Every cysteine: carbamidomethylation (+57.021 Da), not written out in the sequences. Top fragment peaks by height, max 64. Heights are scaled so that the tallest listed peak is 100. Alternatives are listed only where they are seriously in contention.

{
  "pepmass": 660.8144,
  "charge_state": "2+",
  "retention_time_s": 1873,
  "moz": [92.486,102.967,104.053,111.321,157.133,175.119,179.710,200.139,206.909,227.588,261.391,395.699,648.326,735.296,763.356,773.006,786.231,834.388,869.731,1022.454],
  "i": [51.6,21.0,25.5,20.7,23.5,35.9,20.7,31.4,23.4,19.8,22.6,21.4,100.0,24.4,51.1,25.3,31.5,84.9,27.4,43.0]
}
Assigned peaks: 104.053: Imm-M | 157.133: a2 | 175.119: y1 | 648.326: y6 | 763.356: y7 | 834.388: y8 | 1022.454: y10
Candidate peptides: {"IANGMADGTESVR": "90%"}
PTMs: none | Chemical formula: C52H89N17O21S | Calculated monoisotopic mass: 1319.6140 Da | Precursor mass error: +0.2 ppm | Intensity explained: 52% | Bond coverage: 5 of 12 | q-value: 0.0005 | Neutral mass: 1319.614 Da | Order not fixed by the main ion series: I1-N3, G4-M5, G8-V12

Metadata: Source organism: Sparus aurata. Peptides were produced with trypsin as the protease. Acquisition was done on Q Exactive.